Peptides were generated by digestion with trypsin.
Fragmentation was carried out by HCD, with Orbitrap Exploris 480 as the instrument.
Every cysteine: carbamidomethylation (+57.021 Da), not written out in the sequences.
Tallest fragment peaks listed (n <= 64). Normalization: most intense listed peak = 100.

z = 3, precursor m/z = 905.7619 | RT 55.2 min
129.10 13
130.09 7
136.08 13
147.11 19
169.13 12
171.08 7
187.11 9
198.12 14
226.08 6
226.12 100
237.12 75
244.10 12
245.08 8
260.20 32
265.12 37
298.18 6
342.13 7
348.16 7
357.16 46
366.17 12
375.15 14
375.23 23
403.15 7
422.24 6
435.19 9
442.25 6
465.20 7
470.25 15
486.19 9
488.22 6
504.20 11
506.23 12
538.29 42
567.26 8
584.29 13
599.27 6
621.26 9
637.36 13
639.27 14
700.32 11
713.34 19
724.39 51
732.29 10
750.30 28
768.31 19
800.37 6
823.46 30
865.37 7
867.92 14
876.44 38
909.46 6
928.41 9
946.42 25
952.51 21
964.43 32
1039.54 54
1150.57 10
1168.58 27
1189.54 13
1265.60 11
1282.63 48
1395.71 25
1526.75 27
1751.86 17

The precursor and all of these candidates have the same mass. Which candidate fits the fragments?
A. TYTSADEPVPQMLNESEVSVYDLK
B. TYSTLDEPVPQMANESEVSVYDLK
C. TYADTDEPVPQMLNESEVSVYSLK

A.

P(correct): 0.99
Peak annotations: {"y1-H2O": 129.10, "y1-NH3": 130.09, "imm Y": 136.08, "y1": 147.11, "VS internal": 187.11, "PQ-CO internal": 198.12, "NE-H2O internal": 226.08, "PQ internal": 226.12, "a2": 237.12, "NE internal": 244.10, "DE internal": 245.08, "y2": 260.20, "b2": 265.12, "DEP internal": 342.13, "b3-H2O": 348.16, "PQM internal": 357.16, "b3": 366.17, "TSAD internal": 375.15, "y3": 375.23, "SADE internal": 403.15, "PVPQ internal": 422.24, "b4-H2O": 435.19, "SVYD internal": 465.20, "PQML internal": 470.25, "MLNE internal": 488.22, "b5-H2O": 506.23, "y4": 538.29, "PQMLN internal": 584.29, "b6-H2O": 621.26, "y5": 637.36, "b6": 639.27, "PQMLNE internal": 713.34, "y6": 724.39, "b7-H2O": 750.30, "b7": 768.31, "y7": 823.46, "b8": 865.37, "y15-NH3++": 867.92, "y15++": 876.44, "b9-H2O": 946.42, "y8": 952.51, "b9": 964.43, "y9": 1039.54, "y10-H2O": 1150.57, "y10": 1168.58, "b11": 1189.54, "y11-NH3": 1265.60, "y11": 1282.63, "y12": 1395.71, "y13": 1526.75, "y15": 1751.86}